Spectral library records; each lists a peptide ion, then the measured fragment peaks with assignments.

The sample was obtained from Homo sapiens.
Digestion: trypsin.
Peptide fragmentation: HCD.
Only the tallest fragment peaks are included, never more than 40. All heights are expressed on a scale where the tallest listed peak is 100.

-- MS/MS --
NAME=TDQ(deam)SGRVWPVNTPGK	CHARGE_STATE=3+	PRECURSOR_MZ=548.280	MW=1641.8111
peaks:
101.071 / 38 | 110.072 / 27 | 120.081 / 98 | 129.066 / 12
129.102 / 100 y1-H2O | 130.065 / 10 | 130.086 / 28 y1-NH3 | 132.080 / 11
136.076 / 46 | 143.118 / 16 | 147.113 / 40 y1 | 155.081 / 12
159.092 / 43 imm W | 165.102 / 12 | 171.076 / 35 | 175.119 / 38
189.087 / 31 a2 | 197.128 / 12 | 201.123 / 13 | 204.134 / 13 y2
213.087 / 14 | 217.082 / 25 b2 | 244.164 / 13 | 276.134 / 14
276.165 / 13 | 301.188 / 84 y3 | 516.273 / 10 y5 | 595.311 / 14
635.341 / 10 | 649.351 / 14 y12²⁺ | 682.344 / 34 | 683.365 / 10
704.866 / 12 y13-H2O²⁺ | 705.365 / 12 y13-NH3²⁺ | 711.345 / 10 b13-H2O²⁺ | 712.396 / 45 y7
713.875 / 13 y13²⁺ | 714.374 / 26 | 771.393 / 13 y14²⁺ | 820.419 / 24
Estimated confidence: 0.95